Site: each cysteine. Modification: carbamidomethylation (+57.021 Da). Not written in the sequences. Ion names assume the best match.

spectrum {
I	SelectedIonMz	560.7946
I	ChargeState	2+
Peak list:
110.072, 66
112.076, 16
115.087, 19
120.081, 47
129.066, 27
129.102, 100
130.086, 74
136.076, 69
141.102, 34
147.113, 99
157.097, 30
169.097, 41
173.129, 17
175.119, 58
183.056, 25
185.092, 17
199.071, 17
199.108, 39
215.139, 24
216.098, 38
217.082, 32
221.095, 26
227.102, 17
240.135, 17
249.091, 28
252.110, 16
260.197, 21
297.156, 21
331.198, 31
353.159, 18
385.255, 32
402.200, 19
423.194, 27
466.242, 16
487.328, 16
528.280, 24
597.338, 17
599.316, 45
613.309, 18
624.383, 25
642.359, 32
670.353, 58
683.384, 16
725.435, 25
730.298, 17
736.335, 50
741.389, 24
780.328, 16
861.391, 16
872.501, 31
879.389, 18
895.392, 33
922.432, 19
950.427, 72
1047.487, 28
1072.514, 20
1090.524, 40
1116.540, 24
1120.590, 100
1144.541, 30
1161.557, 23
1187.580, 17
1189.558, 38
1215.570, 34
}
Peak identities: 110.07 [immonium H], 120.08 [immonium F], 129.10 [y1-18], 130.09 [y1-17], 147.11 [y1], 185.09 [b2-64], 221.10 [a2], 249.09 [b2], 260.20 [y2], 353.16 [internal-THN], 466.24 [internal-THNL], 487.33 [y4], 624.38 [y5], 725.44 [y6], 730.30 [b6-18], 861.39 [b7], 872.50 [y7], 1120.59 [precursor]
Interpretation: M(ox)TFTHNLIK (99%)
Mods: oxidation on M1
Theoretical neutral mass: 1119.5747 Da
Mass error: -0.0 ppm
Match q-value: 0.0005
Taxon: Spodoptera frugiperda
Order not fixed by the main ion series: M1-T2, N6-L7

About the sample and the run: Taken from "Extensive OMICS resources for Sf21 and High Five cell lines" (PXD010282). Organisms in this study: Spodoptera frugiperda and Trichoplusia ni. Proteolysis was carried out with trypsin. Fragment m/z values are singly charged equivalents where a charge could be assigned, and as recorded otherwise.